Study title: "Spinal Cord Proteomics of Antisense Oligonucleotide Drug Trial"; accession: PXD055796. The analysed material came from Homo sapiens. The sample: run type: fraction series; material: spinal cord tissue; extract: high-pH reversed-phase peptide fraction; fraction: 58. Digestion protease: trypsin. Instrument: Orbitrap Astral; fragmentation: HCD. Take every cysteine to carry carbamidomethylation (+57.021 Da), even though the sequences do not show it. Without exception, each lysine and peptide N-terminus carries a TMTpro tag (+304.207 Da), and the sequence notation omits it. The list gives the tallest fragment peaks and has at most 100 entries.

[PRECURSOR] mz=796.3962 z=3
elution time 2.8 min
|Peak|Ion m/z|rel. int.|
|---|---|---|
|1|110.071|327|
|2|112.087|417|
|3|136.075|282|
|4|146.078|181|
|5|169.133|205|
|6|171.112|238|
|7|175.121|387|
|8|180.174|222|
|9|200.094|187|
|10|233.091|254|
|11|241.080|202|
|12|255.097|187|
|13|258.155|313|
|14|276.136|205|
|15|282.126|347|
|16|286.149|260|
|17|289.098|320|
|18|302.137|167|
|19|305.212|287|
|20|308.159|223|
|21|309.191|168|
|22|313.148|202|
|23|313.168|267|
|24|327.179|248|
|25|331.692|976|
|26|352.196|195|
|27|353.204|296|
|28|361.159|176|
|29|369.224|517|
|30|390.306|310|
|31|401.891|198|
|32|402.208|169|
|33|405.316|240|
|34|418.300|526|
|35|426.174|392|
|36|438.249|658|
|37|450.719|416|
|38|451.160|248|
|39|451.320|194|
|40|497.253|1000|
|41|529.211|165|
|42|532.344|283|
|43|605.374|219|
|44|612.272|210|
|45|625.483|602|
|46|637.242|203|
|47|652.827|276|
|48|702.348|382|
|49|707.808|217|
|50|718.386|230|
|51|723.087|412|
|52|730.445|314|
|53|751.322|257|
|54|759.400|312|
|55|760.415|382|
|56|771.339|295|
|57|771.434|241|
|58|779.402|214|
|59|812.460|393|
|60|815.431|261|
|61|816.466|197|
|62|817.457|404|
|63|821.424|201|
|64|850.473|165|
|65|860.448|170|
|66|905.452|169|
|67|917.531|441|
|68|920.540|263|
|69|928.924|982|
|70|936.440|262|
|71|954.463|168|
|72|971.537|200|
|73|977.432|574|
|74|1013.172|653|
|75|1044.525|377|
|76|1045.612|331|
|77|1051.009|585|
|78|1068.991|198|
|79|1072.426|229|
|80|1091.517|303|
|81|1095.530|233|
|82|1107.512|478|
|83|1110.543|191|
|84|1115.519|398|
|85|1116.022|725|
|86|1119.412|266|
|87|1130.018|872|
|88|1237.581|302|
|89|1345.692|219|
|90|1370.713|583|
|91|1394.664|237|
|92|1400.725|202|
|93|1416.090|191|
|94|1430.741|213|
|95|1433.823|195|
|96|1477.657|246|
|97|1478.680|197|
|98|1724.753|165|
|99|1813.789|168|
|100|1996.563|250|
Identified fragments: y1 +R (175.121); y3 +PP (369.224); y9++ (497.253); b1 +L (418.300); b2 +N (532.344); b4 +PT (730.445); b9 (1394.664); y3-NH3 (352.196); y6-NH3++ (331.692); y10-NH3 (1091.517); y13-NH3 (1477.657); a1 (390.306); imm R-NH3 (112.087); imm Y (136.075)
Sequence: LNPTYEEQDCGPPGRPPR
Probability correct: 90%
Modified residues: only the fixed ones
Theoretical neutral mass: 2386.1660 Da
Mass error: +0.3 ppm
Explained intensity: 19%
Bonds covered: 6 of 17
Protein: SH2 domain-containing protein 5 (SH2D5, Q6ZV89)
Neutral mass: 2386.167 Da
Order not fixed by the main ion series: P3-T4, Y5-D9, C10-R15